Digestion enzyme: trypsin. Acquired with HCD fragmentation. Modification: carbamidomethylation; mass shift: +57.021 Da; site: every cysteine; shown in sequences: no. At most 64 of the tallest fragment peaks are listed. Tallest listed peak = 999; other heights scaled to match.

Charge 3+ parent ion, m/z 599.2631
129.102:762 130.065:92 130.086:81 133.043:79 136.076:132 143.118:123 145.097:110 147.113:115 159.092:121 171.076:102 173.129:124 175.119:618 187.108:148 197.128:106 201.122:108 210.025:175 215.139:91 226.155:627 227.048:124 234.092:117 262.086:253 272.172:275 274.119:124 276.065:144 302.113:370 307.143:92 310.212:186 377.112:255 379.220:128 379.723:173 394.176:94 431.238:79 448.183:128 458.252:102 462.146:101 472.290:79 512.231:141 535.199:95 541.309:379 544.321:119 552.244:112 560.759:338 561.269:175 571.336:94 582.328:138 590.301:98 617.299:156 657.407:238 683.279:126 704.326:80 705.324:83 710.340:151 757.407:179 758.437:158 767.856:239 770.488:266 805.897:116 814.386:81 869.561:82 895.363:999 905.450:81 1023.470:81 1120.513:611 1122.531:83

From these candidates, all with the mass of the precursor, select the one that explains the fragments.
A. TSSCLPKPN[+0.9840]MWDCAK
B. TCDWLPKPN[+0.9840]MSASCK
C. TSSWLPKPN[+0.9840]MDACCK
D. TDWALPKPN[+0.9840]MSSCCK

B
Ion matches (b and y): 1 for A, 15 for B, 3 for C and 3 for D.

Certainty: 99%
Interpreted peaks:
- 129.10: y1-H2O
- 130.09: y1-NH3
- 133.04: immonium C(cam)
- 147.11: y1
- 159.09: immonium W
- 234.09: a2
- 262.09: b2
- 307.14: y2
- 377.11: b3
- 394.18: y3
- 448.18: y8(2+)
- 462.15: internal-CDW
- 512.23: y9(2+)
- 552.24: y5
- 560.76: y10(2+)
- 617.30: y11(2+)
- 683.28: y6
- 710.34: y12(2+)
- 767.86: y13(2+)
- 895.36: y8
- 1120.51: y10